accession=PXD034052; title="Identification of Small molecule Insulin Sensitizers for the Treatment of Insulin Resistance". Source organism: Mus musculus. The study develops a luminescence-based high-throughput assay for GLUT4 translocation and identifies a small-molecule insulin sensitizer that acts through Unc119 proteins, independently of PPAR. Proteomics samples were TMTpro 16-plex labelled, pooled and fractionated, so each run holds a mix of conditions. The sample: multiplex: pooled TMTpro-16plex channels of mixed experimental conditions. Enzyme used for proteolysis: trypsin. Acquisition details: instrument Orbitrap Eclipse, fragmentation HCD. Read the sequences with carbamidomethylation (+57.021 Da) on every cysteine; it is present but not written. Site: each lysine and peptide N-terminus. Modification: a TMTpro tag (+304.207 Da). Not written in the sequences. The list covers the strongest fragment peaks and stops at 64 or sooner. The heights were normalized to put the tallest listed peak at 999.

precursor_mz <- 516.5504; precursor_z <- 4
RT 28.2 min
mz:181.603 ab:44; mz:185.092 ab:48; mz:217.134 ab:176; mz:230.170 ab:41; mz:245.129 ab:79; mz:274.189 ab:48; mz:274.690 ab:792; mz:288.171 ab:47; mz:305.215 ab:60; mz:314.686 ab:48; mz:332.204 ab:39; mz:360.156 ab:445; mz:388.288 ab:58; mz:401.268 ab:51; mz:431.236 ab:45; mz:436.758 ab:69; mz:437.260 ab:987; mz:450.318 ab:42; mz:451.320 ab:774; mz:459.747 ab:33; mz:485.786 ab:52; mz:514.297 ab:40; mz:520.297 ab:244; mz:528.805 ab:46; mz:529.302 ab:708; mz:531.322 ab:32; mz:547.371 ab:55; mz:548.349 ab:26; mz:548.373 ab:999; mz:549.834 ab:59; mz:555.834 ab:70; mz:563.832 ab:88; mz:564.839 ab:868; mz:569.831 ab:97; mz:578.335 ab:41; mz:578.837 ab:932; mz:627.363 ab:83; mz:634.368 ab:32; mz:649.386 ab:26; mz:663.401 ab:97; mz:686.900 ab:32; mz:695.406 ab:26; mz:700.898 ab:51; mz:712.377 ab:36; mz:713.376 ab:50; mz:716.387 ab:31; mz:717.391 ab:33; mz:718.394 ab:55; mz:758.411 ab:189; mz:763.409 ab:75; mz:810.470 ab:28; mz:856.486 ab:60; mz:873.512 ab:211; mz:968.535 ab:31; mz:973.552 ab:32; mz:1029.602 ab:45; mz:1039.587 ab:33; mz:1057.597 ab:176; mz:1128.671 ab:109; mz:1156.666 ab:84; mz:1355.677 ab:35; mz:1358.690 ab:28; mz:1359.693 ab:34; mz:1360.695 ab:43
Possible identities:
1. SRPIDPSVPFDPK | 99%
PTMs: only the fixed ones
Chemical formula: C82[13C]14H153N19[15N]4O26
Bonds covered: 9 of 12
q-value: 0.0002
Neutral mass: 2062.172 Da
Fragment matches: internal PS at 185.092; internal PF-CO at 217.134; internal PF at 245.129; y2++ at 274.690; cleaved tag at 305.215; y3++ at 332.204; internal PFD at 360.156; b5++ at 437.260; y1 at 451.320; b6++ at 485.786; b7-H2O++ at 520.297; b7++ at 529.302; b2-NH3 at 531.322; b2 at 548.349; y2 at 548.373; b8-H2O++ at 569.831; b8++ at 578.837; b9++ at 627.363; y3 at 663.401; b10++ at 700.898; b11++ at 758.411; y4 at 810.470; b5-NH3 at 856.486; b5 at 873.512; a7 at 1029.602; b7-H2O at 1039.587; b7 at 1057.597; a8 at 1128.671; b8 at 1156.666